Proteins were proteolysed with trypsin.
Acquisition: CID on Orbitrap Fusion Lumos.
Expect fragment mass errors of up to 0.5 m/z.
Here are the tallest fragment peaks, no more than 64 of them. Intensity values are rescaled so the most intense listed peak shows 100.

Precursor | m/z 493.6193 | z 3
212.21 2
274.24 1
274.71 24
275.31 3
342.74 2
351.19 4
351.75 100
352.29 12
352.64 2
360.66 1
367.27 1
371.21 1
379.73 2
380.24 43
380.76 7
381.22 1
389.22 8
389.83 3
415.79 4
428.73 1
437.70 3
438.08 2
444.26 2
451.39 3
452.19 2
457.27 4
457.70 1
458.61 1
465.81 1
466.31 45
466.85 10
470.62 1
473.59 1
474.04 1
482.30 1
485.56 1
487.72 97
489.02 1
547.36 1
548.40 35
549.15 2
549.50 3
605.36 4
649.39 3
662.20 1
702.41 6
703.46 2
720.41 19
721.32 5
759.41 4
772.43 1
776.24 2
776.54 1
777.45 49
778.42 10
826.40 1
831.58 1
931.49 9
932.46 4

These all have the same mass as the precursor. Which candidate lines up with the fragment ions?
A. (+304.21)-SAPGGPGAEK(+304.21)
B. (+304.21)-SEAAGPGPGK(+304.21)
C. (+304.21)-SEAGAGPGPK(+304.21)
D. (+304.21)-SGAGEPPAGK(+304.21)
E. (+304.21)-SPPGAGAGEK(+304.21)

C

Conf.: 90%
Other candidates: (+304.21)-TQGEGPGPK(+304.21) [5%]
Labelled peaks, assuming the first:
mz,ion
351.75,b5-H2O 2+ or y4 2+
487.72,precursor-H2O 3+
777.45,b6
466.31,b8 2+
380.24,y5 2+
548.40,y2
274.71,y2 2+
720.41,b5
778.42,b6 isotope
931.49,b8
389.22,b6 2+
721.32,b5 isotope
605.36,y3
415.79,y6 2+
457.27,b8-H2O 2+
932.46,b8 isotope
437.70,b7 2+
649.39,b4
451.39,y1